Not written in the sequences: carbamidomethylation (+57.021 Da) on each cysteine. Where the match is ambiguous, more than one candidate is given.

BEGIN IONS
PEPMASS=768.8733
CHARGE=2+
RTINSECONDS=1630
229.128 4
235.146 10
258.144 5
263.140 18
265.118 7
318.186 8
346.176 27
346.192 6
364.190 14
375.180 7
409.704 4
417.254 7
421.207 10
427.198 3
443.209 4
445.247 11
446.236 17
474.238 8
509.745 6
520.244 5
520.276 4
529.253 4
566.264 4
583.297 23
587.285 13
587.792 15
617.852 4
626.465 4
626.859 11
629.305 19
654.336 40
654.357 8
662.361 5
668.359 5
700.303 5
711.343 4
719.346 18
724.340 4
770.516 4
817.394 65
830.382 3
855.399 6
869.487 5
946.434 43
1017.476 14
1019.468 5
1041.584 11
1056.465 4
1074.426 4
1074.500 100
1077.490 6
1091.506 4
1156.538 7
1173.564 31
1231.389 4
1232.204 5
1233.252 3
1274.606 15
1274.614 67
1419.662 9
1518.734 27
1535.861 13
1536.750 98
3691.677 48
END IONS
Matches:
- VYTVGAEYAHAEAR (0.99)
Elemental formula: C68H101N19O22
Calculated monoisotopic mass: 1535.7369 Da
Error: -3.1 ppm
Matched intensity: 72%
Backbone bonds with an ion: 10 of 13
Observed mass: 1535.732 Da
Assignments: 1074.500 y10 | 1536.750 precursor | 1274.614 y12 | 817.394 y7 | 946.434 y8 | 654.336 y6 | 1173.564 y11 | 346.176 b3-H2O | 583.297 y5 | 629.305 y12-NH3^2 | 719.346 y13^2 | 263.140 b2 | 446.236 y4 | 587.792 y11^2 isotope | 1017.476 y9 | 364.190 b3 | 587.285 y11^2 | 445.247 b4-H2O | 235.146 a2 | 421.207 internal-YTVG | 1419.662 y13-H2O | 265.118 internal-YT | 1156.538 y11-NH3 | 258.144 internal-TVG | 520.276 b5 | 566.264 y5-NH3 | 229.128 y2-NH3 | 1091.506 b10

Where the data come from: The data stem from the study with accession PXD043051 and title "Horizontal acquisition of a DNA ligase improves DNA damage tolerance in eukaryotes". The analysed material came from Adineta vaga. Conditions of this sample: material: whole animal soluble protein extract. Digestion of the proteins employed trypsin. Spectra from timsTOF Pro.